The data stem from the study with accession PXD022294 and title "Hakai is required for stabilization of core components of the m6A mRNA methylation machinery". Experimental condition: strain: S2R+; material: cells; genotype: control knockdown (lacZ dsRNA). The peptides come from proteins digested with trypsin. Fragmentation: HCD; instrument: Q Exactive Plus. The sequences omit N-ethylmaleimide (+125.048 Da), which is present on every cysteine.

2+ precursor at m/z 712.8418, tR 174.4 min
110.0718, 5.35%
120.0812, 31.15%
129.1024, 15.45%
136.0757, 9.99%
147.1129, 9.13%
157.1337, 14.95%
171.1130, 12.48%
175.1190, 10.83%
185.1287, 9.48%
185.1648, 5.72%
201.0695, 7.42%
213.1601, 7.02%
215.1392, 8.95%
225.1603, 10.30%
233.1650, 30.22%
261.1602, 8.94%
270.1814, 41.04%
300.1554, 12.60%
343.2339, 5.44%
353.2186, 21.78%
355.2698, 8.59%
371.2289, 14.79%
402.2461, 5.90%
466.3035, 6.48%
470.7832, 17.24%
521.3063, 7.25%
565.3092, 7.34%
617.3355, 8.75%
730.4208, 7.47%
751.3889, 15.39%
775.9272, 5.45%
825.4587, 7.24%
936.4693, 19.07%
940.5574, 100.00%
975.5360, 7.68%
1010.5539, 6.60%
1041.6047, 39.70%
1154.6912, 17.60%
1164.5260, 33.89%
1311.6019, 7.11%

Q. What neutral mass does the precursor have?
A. 1423.669 Da, obtained as 2 × (m/z − 1.00728).

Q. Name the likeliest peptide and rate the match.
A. IFCGQWYNIR (99%)

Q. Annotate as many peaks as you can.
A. 1164.53 -> y8 | 120.08 -> imm F | 233.17 -> a2 | 936.47 -> y7 | 751.39 -> y5 | 175.12 -> y1 | 136.08 -> imm Y | 261.16 -> b2 | 565.31 -> y4 | 1311.60 -> y9 | 402.25 -> y3
Further peaks fit a co-eluting peptide: IGVITPLINTNLR/2 at m/z 712.43, with 171.11 -> b2 | 270.18 -> b3 | 617.34 -> y5 | 730.42 -> y6 | 940.56 -> y8 | 1041.60 -> y9 | 1154.69 -> y10